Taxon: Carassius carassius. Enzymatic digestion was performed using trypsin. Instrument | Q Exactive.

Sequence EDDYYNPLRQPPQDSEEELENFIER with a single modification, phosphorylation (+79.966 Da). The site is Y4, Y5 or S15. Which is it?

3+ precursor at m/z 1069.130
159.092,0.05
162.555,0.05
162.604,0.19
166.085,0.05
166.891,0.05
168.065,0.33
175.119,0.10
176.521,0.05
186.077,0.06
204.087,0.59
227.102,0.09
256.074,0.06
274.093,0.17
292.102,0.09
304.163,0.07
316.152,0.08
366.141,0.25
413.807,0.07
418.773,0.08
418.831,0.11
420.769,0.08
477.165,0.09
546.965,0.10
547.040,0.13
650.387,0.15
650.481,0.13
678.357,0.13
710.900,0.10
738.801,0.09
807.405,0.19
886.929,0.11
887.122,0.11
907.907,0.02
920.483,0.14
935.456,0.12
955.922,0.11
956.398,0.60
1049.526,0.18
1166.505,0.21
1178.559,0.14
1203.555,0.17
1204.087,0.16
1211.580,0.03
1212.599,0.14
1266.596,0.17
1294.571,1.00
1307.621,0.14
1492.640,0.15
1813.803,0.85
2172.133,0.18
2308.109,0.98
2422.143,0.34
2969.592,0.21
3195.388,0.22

Looking at y15++ at 956.398, b9+ at 1166.505 and b10+ at 1294.571, the match is with S15, not with Y5. What is seen for y15++ at 956.398, b9+ at 1166.505 and b10+ at 1294.571 fits S15 and does not fit Y4. The site is S15, and the peptide is written EDDYYNPLRQPPQDS[Phospho]EEELENFIER.

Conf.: near certain
Peak labels: 175.119 = y1+, 304.163 = y2+, 678.357 = y5+, 807.405 = y6+, 920.483 = y7+, 1049.526 = y8+, 1178.559 = y9+, 1307.621 = y10+, 956.398 = y15++, 1203.555 = y19++, 1166.505 = b9+, 1294.571 = b10+, 1813.803 = y15-H3PO4+, 2308.109 = y19-H3PO4+, 2422.143 = y20-H3PO4+, 1211.580 = y20-H3PO4++